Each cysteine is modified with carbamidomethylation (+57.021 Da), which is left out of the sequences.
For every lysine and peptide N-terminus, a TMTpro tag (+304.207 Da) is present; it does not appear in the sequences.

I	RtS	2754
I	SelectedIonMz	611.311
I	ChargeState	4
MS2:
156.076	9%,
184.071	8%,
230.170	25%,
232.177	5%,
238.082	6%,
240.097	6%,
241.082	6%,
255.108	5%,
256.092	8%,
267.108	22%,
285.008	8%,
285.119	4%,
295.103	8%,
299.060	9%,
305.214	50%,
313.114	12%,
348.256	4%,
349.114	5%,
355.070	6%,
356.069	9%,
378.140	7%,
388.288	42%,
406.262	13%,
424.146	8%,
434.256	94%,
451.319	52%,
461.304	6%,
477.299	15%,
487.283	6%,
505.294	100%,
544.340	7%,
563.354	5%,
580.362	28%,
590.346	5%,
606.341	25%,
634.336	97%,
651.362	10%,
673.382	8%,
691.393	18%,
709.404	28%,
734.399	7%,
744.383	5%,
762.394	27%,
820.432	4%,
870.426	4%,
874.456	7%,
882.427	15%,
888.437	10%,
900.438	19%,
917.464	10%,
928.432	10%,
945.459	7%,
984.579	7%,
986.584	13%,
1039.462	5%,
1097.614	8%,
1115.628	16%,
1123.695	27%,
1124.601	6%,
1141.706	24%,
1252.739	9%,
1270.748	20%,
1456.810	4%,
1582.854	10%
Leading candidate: EAEQGS[Phospho]GEEKEEK
P(correct): 0.99
Modified residues: phosphorylation on S6; Formula: C81[13C]21H168N19[15N]6O40P; Theoretical neutral mass: 2441.2145 Da; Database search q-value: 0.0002; Protein: ATP-binding cassette sub-family F member 1 (Abcf1, Q6P542); Position in protein: 220-232; Species: Mus musculus
Peak annotations: b2+ = 505.294 | b3+ = 634.336 | b1+ = 434.256 | y1+ = 451.319 | cleaved tag = 305.214 | y3+ = 709.404 | y2+ = 580.362 | b4+ = 762.394 | y4-H2O+ = 1123.695 | a3+ = 606.341 | y4+ = 1141.706 | y5+ = 1270.748 | y3-H2O+ = 691.393 | a2+ = 477.299 | a1+ = 406.262 | b6-H3PO4+ = 888.437 | y9-H3PO4+ = 1582.854 | y5-H2O+ = 1252.739 | a4+ = 734.399 | b7-H3PO4+ = 945.459 | b2-H2O+ = 487.283 | b4-H2O+ = 744.383 | y7+ = 1456.810 | internal EEKE = 820.432

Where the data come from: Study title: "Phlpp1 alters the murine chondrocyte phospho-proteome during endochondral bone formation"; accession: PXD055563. This one is from Mus musculus. Peptides were produced with trypsin as the protease. Analysis was carried out on Orbitrap Fusion Lumos.